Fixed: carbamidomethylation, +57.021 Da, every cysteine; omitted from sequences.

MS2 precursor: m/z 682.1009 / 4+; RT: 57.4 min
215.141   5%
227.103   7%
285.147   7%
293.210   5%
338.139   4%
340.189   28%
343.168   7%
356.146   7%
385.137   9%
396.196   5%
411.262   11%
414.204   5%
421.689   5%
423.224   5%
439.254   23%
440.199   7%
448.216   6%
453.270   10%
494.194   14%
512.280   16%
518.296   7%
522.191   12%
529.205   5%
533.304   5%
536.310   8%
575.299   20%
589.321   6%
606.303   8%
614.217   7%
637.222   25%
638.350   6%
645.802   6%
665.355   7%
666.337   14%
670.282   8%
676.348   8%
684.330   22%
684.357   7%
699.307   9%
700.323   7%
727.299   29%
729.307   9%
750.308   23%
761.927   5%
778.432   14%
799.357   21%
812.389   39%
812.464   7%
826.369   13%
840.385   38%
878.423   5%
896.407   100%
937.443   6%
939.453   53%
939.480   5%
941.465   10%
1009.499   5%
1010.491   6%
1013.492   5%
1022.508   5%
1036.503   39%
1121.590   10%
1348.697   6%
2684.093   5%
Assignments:
512.28: y4
684.33: y6
799.36: y7
896.41: y8
1009.50: y9
670.28: b5
727.30: b6
840.39: b7
939.45: b8
1036.50: b9
575.30: b10++
440.20: y8-NH3++
666.34: y12-NH3++
699.31: a6
812.39: a7
227.10: EP internal
340.19: PEI internal
356.15: EPE internal
385.14: PDGD internal
439.25: PIVE internal
453.27: PEIL internal
522.19: PDGDH internal
536.31: PIVEP internal
637.22: PDGDHD internal
Top candidate: ICQMHGIVPIVEPEILPDGDHDLK [99%]
Modifications: only the fixed ones
Molecular formula: C120H193N31O37S2
Calculated mass: 2724.3615 Da
Error: +4.8 ppm
Bond coverage: 11 of 23
Measured neutral mass: 2724.374 Da

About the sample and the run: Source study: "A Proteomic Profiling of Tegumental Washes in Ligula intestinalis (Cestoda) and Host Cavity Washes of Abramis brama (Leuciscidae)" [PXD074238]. Proteins were proteolysed with trypsin. The instrument used was timsTOF Pro.